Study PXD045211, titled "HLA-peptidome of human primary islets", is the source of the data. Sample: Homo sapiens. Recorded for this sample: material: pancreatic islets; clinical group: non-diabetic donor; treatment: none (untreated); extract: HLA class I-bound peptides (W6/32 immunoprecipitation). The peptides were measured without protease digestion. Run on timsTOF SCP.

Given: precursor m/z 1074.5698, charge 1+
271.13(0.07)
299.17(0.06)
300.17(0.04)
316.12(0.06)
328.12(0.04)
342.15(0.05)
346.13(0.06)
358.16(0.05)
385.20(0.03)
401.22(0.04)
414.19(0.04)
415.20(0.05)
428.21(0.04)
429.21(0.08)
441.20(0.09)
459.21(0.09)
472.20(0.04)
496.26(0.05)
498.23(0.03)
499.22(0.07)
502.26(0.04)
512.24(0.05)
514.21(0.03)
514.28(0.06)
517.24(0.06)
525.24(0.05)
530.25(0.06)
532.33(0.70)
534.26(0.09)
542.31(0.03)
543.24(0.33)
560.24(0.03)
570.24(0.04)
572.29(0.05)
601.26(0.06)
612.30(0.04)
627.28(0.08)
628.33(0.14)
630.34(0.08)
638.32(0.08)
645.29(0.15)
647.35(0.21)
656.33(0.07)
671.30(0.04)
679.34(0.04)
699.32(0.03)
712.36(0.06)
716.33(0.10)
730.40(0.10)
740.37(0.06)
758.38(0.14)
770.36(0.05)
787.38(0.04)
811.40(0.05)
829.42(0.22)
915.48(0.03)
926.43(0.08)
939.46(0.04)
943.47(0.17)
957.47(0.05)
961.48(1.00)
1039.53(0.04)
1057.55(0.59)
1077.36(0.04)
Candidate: NLAEDIMRL, probability 99%
Monoisotopic mass: 1073.5539 Da
Precursor mass error: +8.0 ppm
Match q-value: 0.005
Fragment annotation: 299.17 b3; 316.12 int(AED); 358.16 int(EDI); 428.21 b4; 525.24 b5-18; 532.33 y4; 543.24 b5; 628.33 a6; 630.34 y5-17; 638.32 b6-18; 647.35 y5; 656.33 b6; 758.38 y6-18; 770.36 b7-17; 787.38 b7; 829.42 y7-18; 915.48 a8; 926.43 b8-17; 943.47 b8; 1057.55 parent-17